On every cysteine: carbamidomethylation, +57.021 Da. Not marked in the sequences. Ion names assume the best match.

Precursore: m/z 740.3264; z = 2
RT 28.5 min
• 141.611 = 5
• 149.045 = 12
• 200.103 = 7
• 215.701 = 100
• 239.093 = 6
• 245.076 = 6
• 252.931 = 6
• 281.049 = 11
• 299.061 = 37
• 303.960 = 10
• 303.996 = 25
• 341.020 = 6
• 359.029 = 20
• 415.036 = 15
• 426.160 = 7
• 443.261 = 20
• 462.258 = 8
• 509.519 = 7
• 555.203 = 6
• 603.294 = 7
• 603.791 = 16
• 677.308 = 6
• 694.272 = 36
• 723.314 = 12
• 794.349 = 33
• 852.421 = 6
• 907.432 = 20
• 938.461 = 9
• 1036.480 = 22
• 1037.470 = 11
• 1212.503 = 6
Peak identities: 245.08 b2; 426.16 b4-H2O; 555.20 b5-H2O; 723.31 y7; 794.35 y8; 907.43 y9; 1036.48 y10
Possible peptides:
1. EDAQEIADTTSGDK, probability 0.90
Molecular formula: C58H94N16O29
Intensity explained: 21%
Protein match: Annexin (ANXA6, A0AAF6Z0Y8)
Residues: 599-612
Precursor neutral mass: 1478.638 Da

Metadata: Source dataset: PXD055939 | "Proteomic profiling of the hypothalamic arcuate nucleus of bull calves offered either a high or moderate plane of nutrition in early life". Sample source (organism): Bos taurus. Experimental condition: material: hypothalamic arcuate nucleus. enzyme=trypsin. Measured on Q Exactive HF (HCD).